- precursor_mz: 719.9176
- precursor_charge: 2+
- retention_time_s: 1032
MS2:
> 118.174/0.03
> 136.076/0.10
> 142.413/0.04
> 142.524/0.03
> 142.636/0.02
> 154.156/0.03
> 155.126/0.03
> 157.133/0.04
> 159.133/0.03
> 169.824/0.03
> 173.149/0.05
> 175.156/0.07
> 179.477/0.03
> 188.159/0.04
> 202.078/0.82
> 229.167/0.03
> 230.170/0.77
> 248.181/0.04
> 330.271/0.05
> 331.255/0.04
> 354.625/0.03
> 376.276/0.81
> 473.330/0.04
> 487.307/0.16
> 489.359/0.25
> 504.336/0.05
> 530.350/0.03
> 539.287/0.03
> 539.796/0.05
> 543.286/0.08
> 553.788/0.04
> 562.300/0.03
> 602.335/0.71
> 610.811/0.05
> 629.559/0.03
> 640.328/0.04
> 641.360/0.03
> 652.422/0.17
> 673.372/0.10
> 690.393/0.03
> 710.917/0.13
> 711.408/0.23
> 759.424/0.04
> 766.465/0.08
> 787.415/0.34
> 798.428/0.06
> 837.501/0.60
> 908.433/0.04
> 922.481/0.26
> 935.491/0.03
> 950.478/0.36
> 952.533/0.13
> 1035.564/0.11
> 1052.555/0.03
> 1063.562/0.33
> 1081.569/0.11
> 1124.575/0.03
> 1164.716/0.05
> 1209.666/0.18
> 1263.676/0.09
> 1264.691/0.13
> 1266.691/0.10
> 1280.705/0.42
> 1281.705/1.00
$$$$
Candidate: K[TMT6plex]EDANYIK[TMT6plex] (0.85) or [TMT6plex]-KEDANYIK[TMT6plex] (0.10)
PTMs: a TMT 6/10/11-plex tag on K1 and a TMT 6/10/11-plex tag on K8; Monoisotopic mass: 1437.8233 Da; Share of listed intensity explained: 59%; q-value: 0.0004; Precursor neutral mass: 1437.821 Da; Order taken from the database: none
Explained peaks for the leading candidate:
136.076	imm(Y)
230.170	intact tag
330.271	a1
376.276	y1
487.307	b2
489.359	y2
602.335	b3
652.422	y3
673.372	b4
710.917	precursor-H2O++
711.408	precursor-NH3++
759.424	a5
766.465	y4
787.415	b5
837.501	y5
922.481	a6
950.478	b6
952.533	y6
1035.564	a7
1063.562	b7
1081.569	y7

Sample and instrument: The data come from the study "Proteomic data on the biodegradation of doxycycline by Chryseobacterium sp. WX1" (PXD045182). The biological source of the sample is Chryseobacterium sp. P567. Proteolysis was carried out with trypsin. How were the spectra acquired? On Orbitrap Exploris 480, using HCD.